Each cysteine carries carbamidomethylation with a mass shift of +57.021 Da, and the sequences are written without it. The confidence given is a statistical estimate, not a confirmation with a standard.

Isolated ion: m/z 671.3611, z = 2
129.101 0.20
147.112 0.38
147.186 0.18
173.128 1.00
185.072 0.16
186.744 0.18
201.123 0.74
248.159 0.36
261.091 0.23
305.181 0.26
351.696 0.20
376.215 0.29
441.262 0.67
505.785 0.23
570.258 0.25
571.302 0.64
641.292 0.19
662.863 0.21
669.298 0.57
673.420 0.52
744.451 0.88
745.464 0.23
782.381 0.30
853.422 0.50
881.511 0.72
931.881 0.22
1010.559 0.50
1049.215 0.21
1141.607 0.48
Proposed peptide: SLMEHALAIAGTK (high)
Modified residues: none
Matched intensity: 82%
Bonds covered: 11 of 12
Precursor neutral mass: 1340.708 Da
Residues the ladder does not order: S1-L2
Fragment annotation:
| m/z | ion |
|---|---|
| 173.128 | a2 |
| 744.451 | y8 |
| 201.123 | b2 |
| 881.511 | y9 |
| 441.262 | y9^2+ |
| 571.302 | y11^2+ |
| 669.298 | b6 |
| 673.420 | y7 |
| 853.422 | b8 |
| 1010.559 | y10 |
| 1141.607 | y11 |
| 147.112 | y1 |
| 248.159 | y2 |
| 782.381 | b7 |
| 376.215 | y4 |
| 305.181 | y3 |
| 505.785 | y10^2+ |
| 261.091 | int(ME) |
| 129.101 | y1-18 |

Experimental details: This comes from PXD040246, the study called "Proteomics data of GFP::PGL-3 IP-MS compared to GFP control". This sample is of Caenorhabditis elegans origin. Conditions of this sample: material: embryos; treatment: heat stress (26 °C); extract: GFP-Trap immunoprecipitation. Proteolysis: trypsin. How were the spectra acquired? On Orbitrap Exploris 480, using HCD.